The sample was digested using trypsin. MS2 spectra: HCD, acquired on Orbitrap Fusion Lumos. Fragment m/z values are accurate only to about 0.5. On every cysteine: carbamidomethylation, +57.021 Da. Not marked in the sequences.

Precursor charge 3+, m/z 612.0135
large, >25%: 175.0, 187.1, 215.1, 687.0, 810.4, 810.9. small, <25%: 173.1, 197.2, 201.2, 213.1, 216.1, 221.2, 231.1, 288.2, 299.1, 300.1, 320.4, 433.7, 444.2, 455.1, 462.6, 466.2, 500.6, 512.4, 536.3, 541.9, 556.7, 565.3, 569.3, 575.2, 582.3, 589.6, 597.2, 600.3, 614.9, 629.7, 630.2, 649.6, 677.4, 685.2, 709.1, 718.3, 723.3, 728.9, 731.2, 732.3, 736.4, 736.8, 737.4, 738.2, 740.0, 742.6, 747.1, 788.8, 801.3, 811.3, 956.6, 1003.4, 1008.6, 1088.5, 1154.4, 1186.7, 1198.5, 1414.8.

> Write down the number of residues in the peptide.
Number of residues: 15.

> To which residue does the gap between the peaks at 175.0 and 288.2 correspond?
A residue mass of 113.1, that of leucine or isoleucine (L/I), matches the observed gap of 113.2.

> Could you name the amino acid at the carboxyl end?
It is arginine (R).

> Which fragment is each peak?
| m/z | ion |
|---|---|
| 175.0 | y1+ |
| 288.2 | y2+ |
| 201.2 | y3++ |
| 444.2 | y7++ |
| 500.6 | y8++ |
| 565.3 | y9++ |
| 630.2 | y10++ |
| 736.8 | y12++ |
| 810.9 | y13++ |
| 215.1 | b2+ |
| 801.3 | y13-H2O++ |
| 197.2 | b2-H2O+ |
| 187.1 | a2+ |
| 556.7 | y9-H2O++ or y9-NH3++ |

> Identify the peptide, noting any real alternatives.
TLFTLEELRAQMLIR - 99%

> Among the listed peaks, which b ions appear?
b2.

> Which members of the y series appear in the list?
y1, y2, y3, y7, y8, y9, y10, y12 and y13.

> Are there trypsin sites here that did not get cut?
After R9; 1 in total.

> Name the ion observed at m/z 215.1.
The ion b2+ gives the peak at m/z 215.1; it corresponds to the first 2 residues (TL), charge 1+.